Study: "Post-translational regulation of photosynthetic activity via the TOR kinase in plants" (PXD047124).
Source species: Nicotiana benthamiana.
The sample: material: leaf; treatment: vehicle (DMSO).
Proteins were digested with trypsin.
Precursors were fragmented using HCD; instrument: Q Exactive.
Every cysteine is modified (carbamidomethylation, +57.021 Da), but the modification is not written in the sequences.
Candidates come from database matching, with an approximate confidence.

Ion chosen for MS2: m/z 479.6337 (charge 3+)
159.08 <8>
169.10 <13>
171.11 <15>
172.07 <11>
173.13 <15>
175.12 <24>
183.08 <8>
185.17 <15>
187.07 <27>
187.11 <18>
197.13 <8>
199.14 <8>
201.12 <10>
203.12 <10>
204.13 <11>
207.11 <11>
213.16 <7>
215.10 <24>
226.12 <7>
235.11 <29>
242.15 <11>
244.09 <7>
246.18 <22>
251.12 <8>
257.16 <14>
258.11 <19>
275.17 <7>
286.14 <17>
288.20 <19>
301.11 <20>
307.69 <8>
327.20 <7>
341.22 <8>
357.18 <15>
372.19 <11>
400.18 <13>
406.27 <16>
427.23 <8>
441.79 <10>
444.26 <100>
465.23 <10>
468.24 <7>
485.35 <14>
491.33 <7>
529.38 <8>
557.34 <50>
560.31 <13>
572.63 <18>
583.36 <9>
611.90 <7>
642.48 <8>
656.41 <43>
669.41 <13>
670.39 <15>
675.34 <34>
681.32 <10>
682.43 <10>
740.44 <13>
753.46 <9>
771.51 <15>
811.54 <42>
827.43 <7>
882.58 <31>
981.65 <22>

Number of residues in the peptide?
Its length is 14 residues.

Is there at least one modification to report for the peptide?
No, none.

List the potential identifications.
VDAAVVAPTKPLKK
Certainty: firm, 99%
Close rivals: nothing close

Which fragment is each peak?
m/z 811.54: y7
m/z 882.58: y8
m/z 215.10: b2
m/z 981.65: y9
m/z 258.11: internal DAA
m/z 187.11: a2
m/z 286.14: b3
m/z 406.27: y7++
m/z 357.18: b4
m/z 485.35: y4
m/z 669.41: y13++
m/z 242.15: internal AAV
m/z 441.79: y8++
m/z 341.22: internal AAVV
m/z 327.20: internal PTK
m/z 611.90: y12++
m/z 491.33: y9++

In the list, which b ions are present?
b2, b3 and b4.

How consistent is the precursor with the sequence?
The error is +2.1 ppm relative to the theoretical m/z of 479.6327.

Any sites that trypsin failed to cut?
1 missed: after K13.